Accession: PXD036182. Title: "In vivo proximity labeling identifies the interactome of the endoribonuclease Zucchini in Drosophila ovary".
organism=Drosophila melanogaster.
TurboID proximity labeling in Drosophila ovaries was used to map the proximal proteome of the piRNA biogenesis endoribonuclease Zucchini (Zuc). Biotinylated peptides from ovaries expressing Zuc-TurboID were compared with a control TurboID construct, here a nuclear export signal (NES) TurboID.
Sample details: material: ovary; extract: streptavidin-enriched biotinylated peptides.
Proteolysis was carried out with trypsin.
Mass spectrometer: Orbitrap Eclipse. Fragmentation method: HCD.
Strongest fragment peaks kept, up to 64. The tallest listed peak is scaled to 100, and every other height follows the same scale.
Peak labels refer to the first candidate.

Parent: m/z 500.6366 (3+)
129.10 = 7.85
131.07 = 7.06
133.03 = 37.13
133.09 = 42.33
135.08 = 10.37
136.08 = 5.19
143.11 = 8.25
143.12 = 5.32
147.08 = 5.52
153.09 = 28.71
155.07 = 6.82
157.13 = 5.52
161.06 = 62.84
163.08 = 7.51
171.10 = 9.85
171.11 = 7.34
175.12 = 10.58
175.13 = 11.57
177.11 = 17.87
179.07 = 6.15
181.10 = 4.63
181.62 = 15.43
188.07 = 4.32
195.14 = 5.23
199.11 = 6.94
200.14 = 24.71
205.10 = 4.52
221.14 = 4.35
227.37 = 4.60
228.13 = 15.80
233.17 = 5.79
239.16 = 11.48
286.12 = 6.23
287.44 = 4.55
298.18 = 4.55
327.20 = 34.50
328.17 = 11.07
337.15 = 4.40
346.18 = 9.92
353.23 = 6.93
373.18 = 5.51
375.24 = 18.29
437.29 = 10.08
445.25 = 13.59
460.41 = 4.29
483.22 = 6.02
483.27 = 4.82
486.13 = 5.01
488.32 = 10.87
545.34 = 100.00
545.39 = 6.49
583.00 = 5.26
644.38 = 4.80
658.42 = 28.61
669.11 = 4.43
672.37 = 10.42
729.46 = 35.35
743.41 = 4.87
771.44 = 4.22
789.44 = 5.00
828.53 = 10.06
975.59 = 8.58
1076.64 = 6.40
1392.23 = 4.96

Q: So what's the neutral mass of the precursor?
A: 1498.888 Da, the result of (m/z minus 1.00728) times 3.

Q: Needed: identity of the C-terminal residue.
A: Arginine [R].

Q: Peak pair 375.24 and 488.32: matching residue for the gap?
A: The residue matching the gap of 113.08 is leucine or isoleucine (L/I), residue mass 113.08.

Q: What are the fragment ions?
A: {"y1 +R": 175.12, "y3 +SL": 375.24, "y4 +L": 488.32, "y5 +G": 545.34, "y6 +L": 658.42, "y7 +A": 729.46, "y8 +V": 828.53, "y9 +F": 975.59, "y10 +T": 1076.64, "b2 +NL": 228.13, "b3 +V": 327.20, "b6 +PTF": 672.37, "b7 +V": 771.44, "a2": 200.14, "a6": 644.38, "int. VPT": 298.18, "int. PTF-H2O": 328.17, "int. PTF": 346.18, "int. VPTF": 445.25}

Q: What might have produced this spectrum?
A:
#1 NLVPTFVALGLSLR, 99%

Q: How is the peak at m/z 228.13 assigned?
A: Identity of m/z 228.13: b2 - the first 2 residues (NL), charge 1+.